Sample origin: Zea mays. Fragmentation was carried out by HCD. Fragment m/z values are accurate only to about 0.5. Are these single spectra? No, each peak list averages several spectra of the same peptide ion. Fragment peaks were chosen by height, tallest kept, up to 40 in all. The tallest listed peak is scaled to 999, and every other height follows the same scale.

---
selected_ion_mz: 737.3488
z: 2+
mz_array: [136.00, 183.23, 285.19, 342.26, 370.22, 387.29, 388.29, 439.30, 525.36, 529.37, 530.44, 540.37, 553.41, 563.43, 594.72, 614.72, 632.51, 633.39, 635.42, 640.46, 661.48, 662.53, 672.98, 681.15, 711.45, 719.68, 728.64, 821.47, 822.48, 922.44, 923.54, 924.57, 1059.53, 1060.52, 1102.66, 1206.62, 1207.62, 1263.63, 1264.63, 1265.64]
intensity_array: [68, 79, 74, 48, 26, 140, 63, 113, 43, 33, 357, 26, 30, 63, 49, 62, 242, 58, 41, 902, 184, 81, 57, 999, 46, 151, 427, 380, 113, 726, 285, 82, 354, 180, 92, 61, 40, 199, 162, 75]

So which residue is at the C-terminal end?
Arginine (R).

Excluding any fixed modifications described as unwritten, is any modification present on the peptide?
Yes, it is modified: carbamidomethylation on C7.

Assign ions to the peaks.
y7 (661.48) | y8 +C[+57.0215] (821.47) | y9 +T (922.44) | y10 +H (1059.53) | y10++ (530.44) | y11 +F (1206.62) | y12 +G (1263.63) | y12++ (632.51) | y13++ +P (681.15) | b6-H2O (635.42) | a2 (183.23) | a4 (387.29) | parent-H2O++ (728.64) | y7 M+1 (662.53) | y8 M+1 (822.48) | y9 M+1 (923.54) | y10 M+1 (1060.52) | y11 M+1 (1207.62) | y12 M+1 (1264.63)

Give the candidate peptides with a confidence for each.
LPGFHTC[+57.0215]VGSGGER
Match confidence: high
Next best: none found

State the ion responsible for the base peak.
You are looking at y13++ at m/z 681.15, which corresponds to the last 13 residues (PGFHTCVGSGGER), charge 2+.

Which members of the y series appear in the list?
y7, y8, y9, y10, y11, y12 and y13.